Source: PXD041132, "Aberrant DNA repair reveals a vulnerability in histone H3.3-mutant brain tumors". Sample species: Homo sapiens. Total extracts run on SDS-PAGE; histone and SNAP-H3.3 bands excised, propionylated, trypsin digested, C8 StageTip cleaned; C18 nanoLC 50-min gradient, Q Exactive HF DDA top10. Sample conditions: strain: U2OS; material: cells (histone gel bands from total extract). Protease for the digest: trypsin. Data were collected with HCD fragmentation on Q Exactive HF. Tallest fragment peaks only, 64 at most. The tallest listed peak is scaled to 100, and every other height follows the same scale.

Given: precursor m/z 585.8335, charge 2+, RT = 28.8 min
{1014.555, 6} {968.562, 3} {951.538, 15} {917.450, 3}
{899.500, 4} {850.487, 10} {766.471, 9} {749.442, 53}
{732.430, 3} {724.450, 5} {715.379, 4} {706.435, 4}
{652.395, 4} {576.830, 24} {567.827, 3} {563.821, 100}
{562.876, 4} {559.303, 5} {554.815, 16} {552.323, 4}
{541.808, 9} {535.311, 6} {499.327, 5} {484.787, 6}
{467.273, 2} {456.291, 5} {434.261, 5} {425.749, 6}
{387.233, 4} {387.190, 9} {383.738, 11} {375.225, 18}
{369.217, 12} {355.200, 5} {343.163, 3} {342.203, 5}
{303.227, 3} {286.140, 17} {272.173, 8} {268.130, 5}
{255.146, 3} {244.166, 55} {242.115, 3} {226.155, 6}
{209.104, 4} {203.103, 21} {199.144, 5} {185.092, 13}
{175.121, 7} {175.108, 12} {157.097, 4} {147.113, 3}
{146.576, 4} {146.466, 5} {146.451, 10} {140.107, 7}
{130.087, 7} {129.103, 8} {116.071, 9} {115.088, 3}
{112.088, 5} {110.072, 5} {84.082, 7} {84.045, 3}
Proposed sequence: TTTTPGRK(prop)PR 90%
Modified residues: propionylation on K8; Elemental formula: C49H87N17O16; Calculated mass: 1169.6517 Da; Precursor error: +0.7 ppm; Cleavages seen: 7 of 9; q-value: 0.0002; Protein: High mobility group protein HMG-I/HMG-Y (HMGA1, P17096); Residues the ladder does not order: P5-R7
Assigned peaks: 112.09: imm R-NH3, 175.11: a2, 175.12: y1, 185.09: b2-H2O, 203.10: b2, 255.15: y2-NH3, 272.17: y2, 286.14: b3-H2O, 375.23: y6-NH3²⁺, 383.74: y6²⁺, 387.19: b4-H2O, 425.75: y7-NH3²⁺, 434.26: y7²⁺, 456.29: y3, 484.79: y8²⁺, 535.31: y9²⁺, 576.83: p-H2O²⁺, 652.40: y5-NH3, 715.38: b7, 749.44: y6-NH3, 766.47: y6, 850.49: y7-NH3, 899.50: b8, 951.54: y8-NH3, 968.56: y8